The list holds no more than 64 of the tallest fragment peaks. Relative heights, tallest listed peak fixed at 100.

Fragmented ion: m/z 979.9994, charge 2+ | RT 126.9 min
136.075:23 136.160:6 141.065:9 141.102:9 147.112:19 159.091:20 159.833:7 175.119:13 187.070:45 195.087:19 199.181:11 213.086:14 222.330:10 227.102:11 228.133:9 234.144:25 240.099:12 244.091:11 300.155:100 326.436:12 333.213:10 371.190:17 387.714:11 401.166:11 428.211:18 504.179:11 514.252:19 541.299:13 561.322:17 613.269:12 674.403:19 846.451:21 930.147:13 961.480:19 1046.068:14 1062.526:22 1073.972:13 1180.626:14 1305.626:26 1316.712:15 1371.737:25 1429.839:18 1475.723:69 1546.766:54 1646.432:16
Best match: DAIIAGLNETDGDLDLVSK
Confidence in the match: confident
Modified residues: none | Calculated monoisotopic mass: 1957.9844 Da | Protein match: 5MP1/2-like HEAT domain-containing protein (MEDL_25034, A0A8S3RS40) | Taxon: Mytilus edulis
Assignments: y1 (147.112); b2 (187.070); internal LN (228.133); y2 (234.144); internal NE (244.091); b3 (300.155); y3 (333.213); internal DGDL (401.166); b6 (541.299); y5 (561.322); y6 (674.403); y8 (846.451); y9 (961.480); y10 (1062.526); y12 (1305.626); y14 (1475.723); y15 (1546.766)

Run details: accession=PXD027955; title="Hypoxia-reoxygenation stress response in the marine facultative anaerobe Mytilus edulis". Sample from Mytilus edulis. Experimental condition: material: digestive gland mitochondria; extract: phosphoprotein enrichment; treatment: normoxic control. Peptides were generated by digestion with trypsin. The spectra were recorded on Q Exactive.